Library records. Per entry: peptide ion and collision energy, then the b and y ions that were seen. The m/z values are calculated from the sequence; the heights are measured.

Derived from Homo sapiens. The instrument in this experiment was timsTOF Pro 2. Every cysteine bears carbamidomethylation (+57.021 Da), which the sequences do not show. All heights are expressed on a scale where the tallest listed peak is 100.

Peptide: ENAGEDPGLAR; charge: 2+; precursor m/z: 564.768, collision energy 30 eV
244.093 5 b2+
246.156 4 y2+
315.130 9 b3+
359.240 6 y3+
372.151 2 b4+
416.262 8 y4+
501.194 4 b5+
513.314 100 y5+
616.221 4 b6+
628.341 50 y6+
713.274 3 b7+
757.384 17 y7+
770.295 2 b8+
814.405 40 y8+
885.442 17 y9+
999.485 3 y10+

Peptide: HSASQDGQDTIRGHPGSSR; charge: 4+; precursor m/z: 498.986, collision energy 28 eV
296.135 59 b3+
406.204 64 y4+
483.765 67 y9++
503.257 49 y5+
511.226 24 b5+
534.289 59 y10++
591.802 100 y11++
626.253 72 b6+
640.316 42 y6+
655.832 61 y12++
677.311 58 b13++
697.338 24 y7+
741.856 86 y14++

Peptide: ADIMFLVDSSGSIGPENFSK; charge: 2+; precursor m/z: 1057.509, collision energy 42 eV
300.155 100 b3+
578.264 34 b5+
691.348 84 b6+
721.352 80 y6+
778.373 71 y7+
790.417 66 b7+
992.476 62 b9+
1035.510 54 y10+
1079.508 66 b10+
1423.670 92 y14+

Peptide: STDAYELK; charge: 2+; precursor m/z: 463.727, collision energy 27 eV
304.114 6 b3+
375.151 18 b4+
389.239 17 y3+
538.214 12 b5+
552.303 17 y4+
623.340 30 y5+
738.367 100 y6+
839.415 11 y7+

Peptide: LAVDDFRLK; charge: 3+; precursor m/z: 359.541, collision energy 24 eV
260.197 46 y2+
339.700 64 y5++
446.748 47 y7++
482.267 100 y8++
563.366 45 y4+
678.393 35 y5+
793.420 93 y6+

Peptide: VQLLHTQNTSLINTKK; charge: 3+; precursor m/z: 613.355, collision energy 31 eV
341.218 44 b3+
376.255 15 y3+
467.759 53 b8++
490.298 23 y4+
518.283 37 b9++
591.361 50 b5+
603.382 19 y5+
624.351 62 y11++
674.883 56 b12++
692.409 35 b6+
692.881 29 y12++
716.466 49 y6+
749.423 83 y13++
803.499 75 y7+
805.965 76 y14++
820.468 31 b7+
869.994 100 y15++
904.546 73 y8+
934.510 13 b8+
1018.589 33 y9+
1122.590 8 b10+
1146.648 19 y10+
1247.695 13 y11+

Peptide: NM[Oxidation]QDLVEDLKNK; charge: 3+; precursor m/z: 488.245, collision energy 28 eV
261.156 23 y2+
389.251 40 y3+
502.335 46 y4+
505.171 61 b4+
537.295 70 y9++
601.325 66 y10++
617.362 51 y5+
618.255 26 b5+
717.324 11 b6+
746.404 100 y6+
845.473 62 y7+
958.557 28 y8+
1073.584 48 y9+

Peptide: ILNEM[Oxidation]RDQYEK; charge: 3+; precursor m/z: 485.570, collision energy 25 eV
276.155 10 y2+
439.219 17 y3+
470.261 6 b4+
493.224 13 y7++
557.745 20 y8++
567.277 2 y4+
614.767 43 y9++
671.309 100 y10++
682.304 8 y5+
838.405 9 y6+
985.441 9 y7+
1114.483 6 y8+
1228.526 4 y9+

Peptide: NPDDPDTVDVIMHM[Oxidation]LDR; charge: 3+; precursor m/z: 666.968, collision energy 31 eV
344.166 41 y5++
409.686 55 y6++
442.157 6 b4+
550.265 18 y4+
687.324 26 y5+
730.847 49 y12++
779.374 100 y13++
818.365 32 y6+
836.887 45 y14++
854.353 62 b8+
894.401 51 y15++
931.449 7 y7+
969.380 57 b9+
1030.517 39 y8+
1244.613 32 y10+

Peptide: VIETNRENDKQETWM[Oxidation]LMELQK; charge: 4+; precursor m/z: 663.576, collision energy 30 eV
517.298 67 y4+
648.339 27 y5+
761.423 95 y6+
872.418 100 b14++
908.458 55 y7+
1094.537 49 y8+
1324.628 71 y10+

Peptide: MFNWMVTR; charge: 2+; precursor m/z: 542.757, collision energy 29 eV
276.167 8 y2+
279.116 11 b2+
375.235 21 y3+
393.159 11 b3+
506.276 29 y4+
579.238 9 b4+
692.355 37 y5+
710.279 9 b5+
806.398 100 y6+
953.466 27 y7+

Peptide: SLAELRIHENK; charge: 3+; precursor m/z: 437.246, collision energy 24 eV
261.156 18 y2+
390.198 10 y3+
392.240 12 b7++
455.267 38 y7++
519.788 82 y8++
525.291 22 b9++
527.257 21 y4+
555.307 100 y9++
611.849 17 y10++
640.341 18 y5+
783.472 4 b7+
796.442 4 y6+
909.526 26 y7+
920.531 22 b8+

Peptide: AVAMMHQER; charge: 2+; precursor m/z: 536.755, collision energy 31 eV
432.220 100 y3+
569.279 70 y4+
641.290 51 b6+
700.320 77 y5+
769.348 65 b7+
831.360 56 y6+
902.397 30 y7+
1001.466 67 y8+

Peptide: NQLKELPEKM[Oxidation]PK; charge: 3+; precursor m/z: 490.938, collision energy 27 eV
243.109 30 b2+
307.169 57 b5++
356.193 35 b3+
373.199 100 y6++
391.201 12 y3+
429.741 49 y7++
484.288 30 b4+
494.263 63 y8++
519.296 50 y4+
558.310 59 y9++
613.330 50 b5+
614.324 29 b10++
614.852 58 y10++
648.339 48 y5+
662.850 24 b11++
678.881 49 y11++
726.414 57 b6+
745.391 57 y6+
858.475 29 y7+
952.510 7 b8+
987.518 29 y8+